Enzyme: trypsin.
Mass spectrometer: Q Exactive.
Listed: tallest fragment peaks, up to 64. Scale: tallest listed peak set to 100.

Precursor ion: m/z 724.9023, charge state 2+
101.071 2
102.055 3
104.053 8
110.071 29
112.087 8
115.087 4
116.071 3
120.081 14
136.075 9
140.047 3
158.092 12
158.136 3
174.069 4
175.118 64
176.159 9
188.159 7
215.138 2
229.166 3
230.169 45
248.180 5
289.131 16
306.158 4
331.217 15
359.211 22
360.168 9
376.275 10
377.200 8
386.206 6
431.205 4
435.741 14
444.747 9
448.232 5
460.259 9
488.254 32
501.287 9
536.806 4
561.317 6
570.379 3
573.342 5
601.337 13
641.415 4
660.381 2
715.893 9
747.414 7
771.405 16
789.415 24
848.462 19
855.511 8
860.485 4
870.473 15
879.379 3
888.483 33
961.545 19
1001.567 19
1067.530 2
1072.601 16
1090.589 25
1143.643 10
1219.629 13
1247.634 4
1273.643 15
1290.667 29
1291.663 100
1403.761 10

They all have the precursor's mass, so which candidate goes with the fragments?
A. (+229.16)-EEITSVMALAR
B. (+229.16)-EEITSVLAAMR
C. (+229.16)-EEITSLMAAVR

B, peptide (+229.16)-EEITSVLAAMR. b and y ions matched: 12 for A, 17 for B and 10 for C.

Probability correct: 99%
Peaks accounted for:
102.06: imm. E
104.05: imm. M
112.09: imm. R-NH3
158.09: y(1)-NH3
175.12: y(1)
215.14: int IT
230.17: tag ion
289.13: y(2)-NH3
306.16: y(2)
331.22: a(1)
359.21: b(1)
360.17: y(3)-NH3
431.21: y(4)-NH3
448.23: y(4)
460.26: a(2)
488.25: b(2)
561.32: y(5)
573.34: a(3)
601.34: b(3)
660.38: y(6)
715.89: p-H2O++
747.41: y(7)
771.41: b(5)-H2O
789.42: b(5)
848.46: y(8)
860.49: a(6)
870.47: b(6)-H2O
888.48: b(6)
961.55: y(9)
1001.57: b(7)
1072.60: b(8)
1090.59: y(10)
1143.64: b(9)